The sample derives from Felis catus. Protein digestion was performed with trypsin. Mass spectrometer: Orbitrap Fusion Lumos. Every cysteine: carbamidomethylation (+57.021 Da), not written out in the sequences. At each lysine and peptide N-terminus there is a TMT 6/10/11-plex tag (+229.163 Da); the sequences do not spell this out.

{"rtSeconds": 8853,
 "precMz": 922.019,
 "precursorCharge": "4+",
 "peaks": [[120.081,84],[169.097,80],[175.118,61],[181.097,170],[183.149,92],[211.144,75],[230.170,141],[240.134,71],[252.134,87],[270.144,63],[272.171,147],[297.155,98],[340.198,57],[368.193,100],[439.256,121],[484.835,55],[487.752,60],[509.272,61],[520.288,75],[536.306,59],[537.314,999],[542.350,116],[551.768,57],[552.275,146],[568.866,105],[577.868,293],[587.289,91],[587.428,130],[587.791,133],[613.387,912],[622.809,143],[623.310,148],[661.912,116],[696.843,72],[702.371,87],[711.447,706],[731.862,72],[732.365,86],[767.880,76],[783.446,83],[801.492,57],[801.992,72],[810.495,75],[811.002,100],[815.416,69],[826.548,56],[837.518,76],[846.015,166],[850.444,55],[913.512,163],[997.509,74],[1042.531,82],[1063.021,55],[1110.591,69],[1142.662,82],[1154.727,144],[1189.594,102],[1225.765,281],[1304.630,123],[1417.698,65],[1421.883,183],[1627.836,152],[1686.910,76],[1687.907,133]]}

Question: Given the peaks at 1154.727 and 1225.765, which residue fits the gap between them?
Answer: Between the peaks lies a gap of 71.038, matching alanine (A), for which the residue mass is 71.037.

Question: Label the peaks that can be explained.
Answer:
120.081 → Imm-F
169.097 → internal PA
175.118 → y1
183.149 → internal PL-CO
211.144 → internal PL
230.170 → tag ion
240.134 → internal PAA
252.134 → internal PTA-H2O
270.144 → internal PTA
272.171 → y2
297.155 → internal PAAG
368.193 → internal PAAGA
439.256 → internal PLLD
509.272 → internal PTAPAA
520.288 → y5-NH3
537.314 → y5
542.350 → b7++
568.866 → b8-H2O++
577.868 → b8++
587.428 → b1
613.387 → b9++
661.912 → b10++
711.447 → b11++
783.446 → y7
801.492 → b13-H2O++
801.992 → b13-H2O++ isotope
810.495 → b13++
811.002 → b13++ isotope
826.548 → b4
846.015 → b14++
1042.531 → y10
1154.727 → b8
1189.594 → y11
1225.765 → b9
1304.630 → y12
1417.698 → y13
1421.883 → b11
1627.836 → y15

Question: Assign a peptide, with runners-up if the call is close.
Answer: KPAAGLSAAPVPTAPAAGAPLLDFGSDFVPPAPR - 99%

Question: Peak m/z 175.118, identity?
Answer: The signal at m/z 175.118 corresponds to y1, namely the last residue (R), charge 1+.

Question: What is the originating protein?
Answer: Reticulon (RTN4, A0ABI7VS56), residues 59 to 92.

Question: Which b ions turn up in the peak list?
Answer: b1, b4, b7, b8, b9, b10, b11, b13 and b14.

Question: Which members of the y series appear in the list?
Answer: y1, y2, y5, y7, y10, y11, y12, y13 and y15.